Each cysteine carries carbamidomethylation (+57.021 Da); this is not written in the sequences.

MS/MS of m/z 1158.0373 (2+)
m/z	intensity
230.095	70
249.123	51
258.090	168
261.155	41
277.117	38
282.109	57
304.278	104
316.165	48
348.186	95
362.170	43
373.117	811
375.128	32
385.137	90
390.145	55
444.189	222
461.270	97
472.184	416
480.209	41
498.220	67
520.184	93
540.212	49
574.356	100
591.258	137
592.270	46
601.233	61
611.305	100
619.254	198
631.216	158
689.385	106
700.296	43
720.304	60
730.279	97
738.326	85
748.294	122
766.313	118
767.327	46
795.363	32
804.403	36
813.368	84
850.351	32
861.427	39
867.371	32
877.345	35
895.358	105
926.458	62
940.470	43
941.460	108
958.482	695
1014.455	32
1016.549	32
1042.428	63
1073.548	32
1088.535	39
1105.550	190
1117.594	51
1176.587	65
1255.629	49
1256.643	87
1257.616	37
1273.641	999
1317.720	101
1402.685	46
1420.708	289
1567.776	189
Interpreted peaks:
- 261.155: y(2) +NK
- 348.186: y(3) +S
- 461.270: y(4) +L
- 574.356: y(5) +I
- 689.385: y(6) +D
- 804.403: y(7) +D
- 861.427: y(8) +G
- 958.482: y(9) +P
- 1105.550: y(10) +F
- 1176.587: y(11) +A
- 1273.641: y(12) +P
- 1420.708: y(13) +F
- 1567.776: y(14) +F
- 277.117: b(2) +EF
- 748.294: b(6)
- 895.358: b(7) +F
- 1042.428: b(8) +F
- 940.470: y(9)-H2O
- 941.460: y(9)-NH3
- 1088.535: y(10)-NH3
- 1255.629: y(12)-H2O
- 1402.685: y(13)-H2O
- 631.216: b(5)-H2O
- 730.279: b(6)-H2O
- 877.345: b(7)-H2O
- 249.123: a(2)
- 720.304: a(6)
- 867.371: a(7)
- 230.095: internal PC-CO
- 258.090: internal PC
- 316.165: internal FPA
- 362.170: internal DVF
- 373.117: internal PCD
- 385.137: internal PGDD
- 472.184: internal PCDV
- 498.220: internal PGDDI
- 520.184: internal FPCD
- 611.305: internal PGDDIL
- 619.254: internal PCDVF
Suggested sequence: EFPCDVFFPAFPGDDILSNK [99%]
Modified residues: only the fixed ones
Calculated monoisotopic mass: 2314.0616 Da
Mass error: -0.7 ppm
Explained intensity: 78%
Bonds covered: 14 of 19
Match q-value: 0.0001
Measured neutral mass: 2314.060 Da
Stretches of unproven order: E1-F2, P3-V6, N19-K20

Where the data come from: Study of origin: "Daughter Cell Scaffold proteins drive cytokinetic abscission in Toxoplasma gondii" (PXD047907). Sample source (organism): Toxoplasma gondii GT1. Conditions of this sample: material: tachyzoites. Digestion: trypsin. Instrument of acquisition: Q Exactive.